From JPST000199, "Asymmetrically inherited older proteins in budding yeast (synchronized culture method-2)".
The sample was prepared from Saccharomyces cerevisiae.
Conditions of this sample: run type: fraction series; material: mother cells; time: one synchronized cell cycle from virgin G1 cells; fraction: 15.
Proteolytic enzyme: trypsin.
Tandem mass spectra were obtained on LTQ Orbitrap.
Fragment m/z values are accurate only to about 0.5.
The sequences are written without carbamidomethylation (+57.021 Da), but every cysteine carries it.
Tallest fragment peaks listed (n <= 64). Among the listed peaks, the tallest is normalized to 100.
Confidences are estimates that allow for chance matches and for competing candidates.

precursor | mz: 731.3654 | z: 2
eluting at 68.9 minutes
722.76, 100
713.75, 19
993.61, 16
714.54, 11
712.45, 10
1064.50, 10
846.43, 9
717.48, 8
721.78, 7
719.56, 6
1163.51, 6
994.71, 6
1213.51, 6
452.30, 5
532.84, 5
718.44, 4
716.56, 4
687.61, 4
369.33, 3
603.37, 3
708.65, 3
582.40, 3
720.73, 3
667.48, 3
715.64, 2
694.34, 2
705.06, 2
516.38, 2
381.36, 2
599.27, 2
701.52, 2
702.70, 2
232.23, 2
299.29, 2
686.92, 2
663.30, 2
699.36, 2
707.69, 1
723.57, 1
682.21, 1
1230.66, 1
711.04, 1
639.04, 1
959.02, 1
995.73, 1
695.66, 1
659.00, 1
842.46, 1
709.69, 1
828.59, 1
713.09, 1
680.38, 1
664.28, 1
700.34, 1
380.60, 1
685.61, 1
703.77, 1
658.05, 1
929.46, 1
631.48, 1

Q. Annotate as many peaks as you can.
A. 369.33 = y3; 516.38 = y4; 603.37 = y5; 846.43 = y7; 993.61 = y8; 1064.50 = y9; 532.84 = y9^2+; 1163.51 = y10; 582.40 = y10^2+; 667.48 = y12^2+; 452.30 = b5-NH3; 1213.51 = b11-NH3; 722.76 = parent-H2O^2+; 994.71 = y8 13C

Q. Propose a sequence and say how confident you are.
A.
1. QGIVAFENSFHGR - confident, 99%

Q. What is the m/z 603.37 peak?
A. At m/z 603.37 the ion is y5, which denotes the last 5 residues (SFHGR), charge 1+.